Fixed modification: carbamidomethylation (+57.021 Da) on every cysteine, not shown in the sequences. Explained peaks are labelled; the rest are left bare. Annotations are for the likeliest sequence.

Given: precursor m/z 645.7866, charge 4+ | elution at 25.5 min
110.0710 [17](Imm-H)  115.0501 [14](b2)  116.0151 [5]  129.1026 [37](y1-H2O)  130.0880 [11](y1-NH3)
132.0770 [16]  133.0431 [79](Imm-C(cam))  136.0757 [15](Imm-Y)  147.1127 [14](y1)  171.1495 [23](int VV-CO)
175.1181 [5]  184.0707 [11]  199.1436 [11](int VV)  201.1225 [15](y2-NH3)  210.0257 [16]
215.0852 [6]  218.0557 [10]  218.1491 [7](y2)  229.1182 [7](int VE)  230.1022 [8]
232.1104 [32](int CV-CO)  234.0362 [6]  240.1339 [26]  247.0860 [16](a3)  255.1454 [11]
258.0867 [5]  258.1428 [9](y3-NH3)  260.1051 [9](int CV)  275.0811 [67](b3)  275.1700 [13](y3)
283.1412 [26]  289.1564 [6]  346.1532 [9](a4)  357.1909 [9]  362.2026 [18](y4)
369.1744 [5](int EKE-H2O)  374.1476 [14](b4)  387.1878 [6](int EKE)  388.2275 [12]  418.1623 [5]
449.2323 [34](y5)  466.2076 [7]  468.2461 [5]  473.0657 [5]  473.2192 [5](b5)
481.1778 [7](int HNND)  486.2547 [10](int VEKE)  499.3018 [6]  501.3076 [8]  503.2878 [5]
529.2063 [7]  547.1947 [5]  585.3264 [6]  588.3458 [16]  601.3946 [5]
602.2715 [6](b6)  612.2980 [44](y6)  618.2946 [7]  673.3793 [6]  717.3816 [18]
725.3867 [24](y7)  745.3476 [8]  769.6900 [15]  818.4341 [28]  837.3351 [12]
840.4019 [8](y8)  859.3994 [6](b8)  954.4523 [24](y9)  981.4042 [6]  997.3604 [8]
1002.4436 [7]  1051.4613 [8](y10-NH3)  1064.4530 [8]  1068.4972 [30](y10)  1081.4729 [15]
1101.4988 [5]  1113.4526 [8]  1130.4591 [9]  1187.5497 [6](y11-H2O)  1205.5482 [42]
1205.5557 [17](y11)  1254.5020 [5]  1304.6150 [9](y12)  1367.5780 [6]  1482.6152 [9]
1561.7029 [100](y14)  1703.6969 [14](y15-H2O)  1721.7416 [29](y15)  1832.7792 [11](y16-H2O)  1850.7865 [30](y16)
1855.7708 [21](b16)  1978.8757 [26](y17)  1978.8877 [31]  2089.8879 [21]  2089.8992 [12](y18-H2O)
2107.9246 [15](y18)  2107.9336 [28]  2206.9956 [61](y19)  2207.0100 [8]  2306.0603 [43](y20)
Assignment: GGCVVEKECPCVHNNDLYSSGAK
Estimated confidence: high, 99%
Formula: C105H166N32O38S3; Calculated monoisotopic mass: 2579.1203 Da; Precursor mass error: -1.2 ppm; Bond coverage: 20 of 22; Source protein: Mucin-2 (MUC2, Q02817); Position in protein: 812-834

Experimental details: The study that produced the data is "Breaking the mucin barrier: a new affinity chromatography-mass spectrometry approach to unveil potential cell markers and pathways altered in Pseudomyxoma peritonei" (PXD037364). The study's record names Homo sapiens and Trypanosoma cruzi cruzi. The study develops an affinity chromatography protocol to deplete glycoproteins, albumin and immunoglobulins from mucinous pseudomyxoma peritonei tumours so that their proteome can be measured. Soft and hard mucin samples from low- and high-grade tumours were compared with control appendix and normal colon tissue by SWATH label-free quantification. The sample was digested using trypsin. For these measurements the instrument was TripleTOF 6600.